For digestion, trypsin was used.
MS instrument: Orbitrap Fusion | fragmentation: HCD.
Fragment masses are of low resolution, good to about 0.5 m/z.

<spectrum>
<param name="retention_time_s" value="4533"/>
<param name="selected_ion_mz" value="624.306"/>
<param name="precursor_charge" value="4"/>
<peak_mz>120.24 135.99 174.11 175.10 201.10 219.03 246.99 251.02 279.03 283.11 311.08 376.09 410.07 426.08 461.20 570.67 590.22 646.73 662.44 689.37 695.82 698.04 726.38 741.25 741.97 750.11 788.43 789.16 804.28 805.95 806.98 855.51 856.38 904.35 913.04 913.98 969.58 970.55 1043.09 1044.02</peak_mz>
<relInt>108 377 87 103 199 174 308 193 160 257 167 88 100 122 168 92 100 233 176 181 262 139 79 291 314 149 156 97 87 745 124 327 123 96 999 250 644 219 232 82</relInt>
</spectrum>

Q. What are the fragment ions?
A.
* 120.24 = imm F
* 135.99 = imm Y
* 175.10 = y1
* 219.03 = a2
* 246.99 = b2
* 410.07 = b3
* 461.20 = y4
* 570.67 = y15+++
* 590.22 = y5
* 662.44 = y11++
* 689.37 = y6
* 695.82 = y18+++
* 698.04 = y12++
* 741.25 = y13++
* 750.11 = y19+++
* 788.43 = y20+++
* 804.28 = y7
* 805.95 = y14++
* 855.51 = y15++
* 913.04 = y16++
* 969.58 = y17++
* 1043.09 = y18++

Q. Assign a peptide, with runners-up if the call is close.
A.
* MDYFLDVESAHRLLDVESAQR (confidence 99%)

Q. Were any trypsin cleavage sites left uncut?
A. 1 found, after R12.

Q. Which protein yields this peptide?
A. Phosphatase and actin regulator 1 (Phactr1, Q2M3X8), residues 6 to 26.

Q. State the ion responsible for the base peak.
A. Peak at m/z 913.04, assigned y16++: the last 16 residues (DVESAHRLLDVESAQR), charge 2+.

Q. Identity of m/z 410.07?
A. m/z 410.07 corresponds to b3, i.e. the first 3 residues (MDY), charge 1+.